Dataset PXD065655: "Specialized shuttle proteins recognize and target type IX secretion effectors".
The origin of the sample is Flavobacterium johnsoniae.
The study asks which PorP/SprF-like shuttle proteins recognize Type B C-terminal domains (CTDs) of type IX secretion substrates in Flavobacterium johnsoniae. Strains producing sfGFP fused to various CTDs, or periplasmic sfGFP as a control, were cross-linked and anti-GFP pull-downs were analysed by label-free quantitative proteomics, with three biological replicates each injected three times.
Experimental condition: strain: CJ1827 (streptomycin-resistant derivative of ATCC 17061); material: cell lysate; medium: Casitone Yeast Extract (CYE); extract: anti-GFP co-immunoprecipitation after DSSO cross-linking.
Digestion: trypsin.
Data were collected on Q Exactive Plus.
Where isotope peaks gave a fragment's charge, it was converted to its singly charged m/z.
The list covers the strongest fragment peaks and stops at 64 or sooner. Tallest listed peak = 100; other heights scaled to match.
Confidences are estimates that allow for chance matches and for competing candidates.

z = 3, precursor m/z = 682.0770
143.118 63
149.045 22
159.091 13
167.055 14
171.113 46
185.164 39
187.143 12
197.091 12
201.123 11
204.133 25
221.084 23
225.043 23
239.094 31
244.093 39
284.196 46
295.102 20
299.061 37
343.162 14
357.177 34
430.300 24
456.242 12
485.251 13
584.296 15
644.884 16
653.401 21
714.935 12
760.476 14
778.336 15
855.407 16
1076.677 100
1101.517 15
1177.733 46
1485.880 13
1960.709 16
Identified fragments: 1076.677 y10, 143.118 a2, 1177.733 y11, 171.113 b2, 284.196 b3, 244.093 internal-NE, 357.177 internal-NEL, 204.133 y2, 430.300 y4, 653.401 y12^2+, 644.884 y12-NH3^2+, 343.162 internal-VNE, 456.242 internal-IVNE, 201.123 internal-LS
Match: GIIVNELQTPLSHLVLLGK
Probability: 90%
Elemental formula: C94H162N24O26
Calculated mass: 2043.2092 Da
Precursor mass error: -0.0 ppm
Backbone bonds with an ion: 7 of 18
Order not fixed by the main ion series: G1-I2, V4-L7, P10-V15, G18-K19